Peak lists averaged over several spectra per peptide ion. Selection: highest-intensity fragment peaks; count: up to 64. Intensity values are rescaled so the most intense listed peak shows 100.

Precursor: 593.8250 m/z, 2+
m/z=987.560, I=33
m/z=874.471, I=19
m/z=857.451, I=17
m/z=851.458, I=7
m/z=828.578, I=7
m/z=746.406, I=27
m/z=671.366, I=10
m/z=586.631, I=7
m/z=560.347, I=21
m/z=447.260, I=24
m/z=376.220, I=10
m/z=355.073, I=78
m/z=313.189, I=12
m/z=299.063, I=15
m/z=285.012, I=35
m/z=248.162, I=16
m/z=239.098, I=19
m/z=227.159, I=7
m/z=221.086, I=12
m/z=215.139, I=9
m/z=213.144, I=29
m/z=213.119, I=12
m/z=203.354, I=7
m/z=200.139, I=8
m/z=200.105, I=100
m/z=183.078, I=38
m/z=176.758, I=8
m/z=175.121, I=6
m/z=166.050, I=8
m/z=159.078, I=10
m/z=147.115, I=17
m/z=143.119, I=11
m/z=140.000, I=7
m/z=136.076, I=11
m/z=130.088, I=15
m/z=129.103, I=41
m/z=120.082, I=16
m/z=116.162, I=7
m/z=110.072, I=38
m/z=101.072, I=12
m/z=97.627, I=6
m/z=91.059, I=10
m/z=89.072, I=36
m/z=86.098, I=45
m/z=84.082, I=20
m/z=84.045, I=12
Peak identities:
147.12 → y1
248.16 → y2
376.22 → y3
447.26 → y4
560.35 → y5
746.41 → y6
874.47 → y7
987.56 → y8
200.11 → b2
313.19 → b3
129.10 → y1-18
130.09 → y1-17
857.45 → y7-17
183.08 → b2-17
84.05 → imm Q-17
84.08 → imm K-17
86.10 → imm L/I
101.07 → imm Q
Rank 1: AQLQE[Carbamidomethyl]IAQTK
Match probability: 99%
PTMs: carbamidomethylation on E5 | Matched intensity: 52% | Cleavages seen: 8 of 9 | Protein match: Large ribosomal subunit protein uL11 (rplK, P0A7J7) | Stretches of unproven order: A1-Q2

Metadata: The material is from Escherichia coli. Which fragmentation method? HCD.